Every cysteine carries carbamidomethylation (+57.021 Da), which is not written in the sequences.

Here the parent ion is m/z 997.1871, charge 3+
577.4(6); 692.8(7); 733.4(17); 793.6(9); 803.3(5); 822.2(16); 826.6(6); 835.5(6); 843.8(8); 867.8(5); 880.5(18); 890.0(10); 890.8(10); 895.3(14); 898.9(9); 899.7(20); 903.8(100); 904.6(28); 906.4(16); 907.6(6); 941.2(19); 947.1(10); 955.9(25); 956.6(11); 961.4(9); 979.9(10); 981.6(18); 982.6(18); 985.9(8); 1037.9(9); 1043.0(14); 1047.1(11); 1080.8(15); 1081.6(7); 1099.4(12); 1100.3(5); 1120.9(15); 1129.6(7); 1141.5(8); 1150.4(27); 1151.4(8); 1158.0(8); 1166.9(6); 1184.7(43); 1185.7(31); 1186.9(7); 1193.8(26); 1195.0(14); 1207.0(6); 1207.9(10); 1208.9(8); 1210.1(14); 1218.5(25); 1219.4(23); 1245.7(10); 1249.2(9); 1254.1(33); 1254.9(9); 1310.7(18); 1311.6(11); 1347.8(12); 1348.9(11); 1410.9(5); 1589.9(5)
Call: VASILAHTLYDYPSHQLVTFGVTGTNGK
Reliability: 0.99
Modified residues: none | Chemical formula: C136H209N35O41 | Precursor mass error: +1.7 ppm | Share of listed intensity explained: 47% | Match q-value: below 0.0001 | Source protein: UDP-N-acetylmuramoyl-L-alanyl-D-glutamate--L-lysine ligase (murE, P65479) | Residues: 87-114 | Organism: Staphylococcus aureus | Residues whose order the peaks leave open: V1-A6, H7-T8, L9-Y10, P13-Q16, T23-K28
Peak assignments:
| m/z | ion |
|---|---|
| 577.4 | y6 |
| 733.4 | y8 |
| 793.6 | b8 |
| 822.2 | y16++ |
| 880.5 | y9 |
| 898.9 | b16++ |
| 903.8 | y17++ |
| 955.9 | b17++ |
| 961.4 | y18++ |
| 981.6 | y10 |
| 1080.8 | y11 |
| 1081.6 | y11 iso1 |
| 1099.4 | y20++ |
| 1158.0 | b21++ |
| 1166.9 | b11-H2O |
| 1184.7 | b11 |
| 1185.7 | b11 iso1 |
| 1193.8 | y12 |
| 1195.0 | y12 iso1 |
| 1218.5 | y22++ |
| 1347.8 | b12 |
| 1348.9 | b12 iso1 |

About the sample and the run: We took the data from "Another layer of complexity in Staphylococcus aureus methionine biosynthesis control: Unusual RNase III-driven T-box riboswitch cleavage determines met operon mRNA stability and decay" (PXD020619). Organism of origin: Staphylococcus aureus subsp. aureus str. Newman. Enzyme: trypsin. The spectra were recorded with CID fragmentation. Expect fragment mass errors of up to 0.5 m/z.